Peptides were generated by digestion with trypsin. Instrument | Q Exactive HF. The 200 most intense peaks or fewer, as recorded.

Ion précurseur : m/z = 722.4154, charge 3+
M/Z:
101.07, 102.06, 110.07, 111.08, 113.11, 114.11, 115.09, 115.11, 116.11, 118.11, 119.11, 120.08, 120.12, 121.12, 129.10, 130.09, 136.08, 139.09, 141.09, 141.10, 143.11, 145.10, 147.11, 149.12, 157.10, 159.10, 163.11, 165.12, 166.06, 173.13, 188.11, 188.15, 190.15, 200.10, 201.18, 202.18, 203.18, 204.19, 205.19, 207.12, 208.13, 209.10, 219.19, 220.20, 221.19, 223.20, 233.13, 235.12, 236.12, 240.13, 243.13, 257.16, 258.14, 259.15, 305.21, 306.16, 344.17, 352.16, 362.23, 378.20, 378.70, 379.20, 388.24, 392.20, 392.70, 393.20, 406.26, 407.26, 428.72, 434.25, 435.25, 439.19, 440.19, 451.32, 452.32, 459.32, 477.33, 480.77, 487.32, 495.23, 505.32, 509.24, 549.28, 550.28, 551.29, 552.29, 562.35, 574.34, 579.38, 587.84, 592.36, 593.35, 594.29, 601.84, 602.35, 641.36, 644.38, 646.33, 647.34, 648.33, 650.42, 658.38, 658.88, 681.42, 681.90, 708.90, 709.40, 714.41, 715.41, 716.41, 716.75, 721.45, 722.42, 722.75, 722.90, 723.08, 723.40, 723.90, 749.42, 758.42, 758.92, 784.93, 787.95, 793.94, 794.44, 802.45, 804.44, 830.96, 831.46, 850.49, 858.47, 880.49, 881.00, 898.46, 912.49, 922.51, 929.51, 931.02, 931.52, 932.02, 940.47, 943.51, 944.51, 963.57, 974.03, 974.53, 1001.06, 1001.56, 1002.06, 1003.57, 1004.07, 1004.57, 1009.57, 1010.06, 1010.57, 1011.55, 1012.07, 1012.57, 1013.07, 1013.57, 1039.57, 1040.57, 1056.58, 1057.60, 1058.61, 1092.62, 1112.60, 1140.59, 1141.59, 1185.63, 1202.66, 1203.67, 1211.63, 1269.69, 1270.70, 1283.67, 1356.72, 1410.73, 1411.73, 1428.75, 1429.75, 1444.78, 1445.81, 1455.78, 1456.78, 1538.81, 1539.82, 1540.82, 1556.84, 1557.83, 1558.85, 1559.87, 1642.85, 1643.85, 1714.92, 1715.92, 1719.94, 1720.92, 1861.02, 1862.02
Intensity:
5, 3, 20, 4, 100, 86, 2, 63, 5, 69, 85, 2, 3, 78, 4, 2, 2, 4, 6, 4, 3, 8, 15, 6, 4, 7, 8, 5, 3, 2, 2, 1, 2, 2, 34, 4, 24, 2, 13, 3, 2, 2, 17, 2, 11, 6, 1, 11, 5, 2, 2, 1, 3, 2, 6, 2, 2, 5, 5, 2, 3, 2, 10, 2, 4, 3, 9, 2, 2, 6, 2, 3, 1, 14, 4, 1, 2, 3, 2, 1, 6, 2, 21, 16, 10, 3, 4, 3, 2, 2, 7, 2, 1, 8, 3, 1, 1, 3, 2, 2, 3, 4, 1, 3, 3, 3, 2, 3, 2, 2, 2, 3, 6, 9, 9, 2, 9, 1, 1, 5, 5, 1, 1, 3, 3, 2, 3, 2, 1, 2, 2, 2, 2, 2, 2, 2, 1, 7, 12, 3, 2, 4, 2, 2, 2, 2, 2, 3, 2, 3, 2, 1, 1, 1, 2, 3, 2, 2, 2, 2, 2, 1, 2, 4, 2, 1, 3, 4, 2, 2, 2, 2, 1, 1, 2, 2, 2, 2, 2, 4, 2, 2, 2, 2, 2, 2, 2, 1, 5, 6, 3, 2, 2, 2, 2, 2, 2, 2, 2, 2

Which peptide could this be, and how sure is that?
[+304.2054]-TVSPDRLELEAAQK[+304.2054] [0.99]

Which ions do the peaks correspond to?
101.07 is imm Q, 102.06 is imm E, 113.11 is reporter ion, 114.11 is reporter ion, 115.11 is reporter ion, 116.11 is reporter ion, 118.11 is reporter ion, 119.11 is reporter ion, 120.12 is reporter ion, 121.12 is reporter ion, 406.26 is b1, 407.26 is b1 13C, 451.32 is y1, 452.32 is y1 13C, 477.33 is a2, 480.77 is b6++, 487.32 is b2-H2O, 505.32 is b2, 562.35 is y2-NH3, 574.34 is b3-H2O, 579.38 is y2, 592.36 is b3, 601.84 is b8++, 602.35 is b8++ 13C, 650.42 is y3, 658.38 is b9++, 658.88 is b9++ 13C, 722.42 is parent+++, 722.75 is parent+++ 13C, 723.08 is parent+++ 13C2, 749.42 is b11-H2O++, 758.42 is b11++, 758.92 is b11++ 13C, 784.93 is b12-H2O++, 793.94 is b12++, 794.44 is b12++ 13C, 804.44 is b5, 830.96 is y12++, 831.46 is y12++ 13C, 850.49 is y5, 880.49 is y13++, 881.00 is y13++ 13C, 943.51 is b6-NH3, 944.51 is b6-NH3 13C, 963.57 is y6, 1056.58 is b7-NH3, 1092.62 is y7, 1185.63 is b8-NH3, 1202.66 is b8, 1444.78 is b10, 1556.84 is y11-NH3, 1557.83 is y11-NH3 13C, 1714.92 is b13, 1715.92 is b13 13C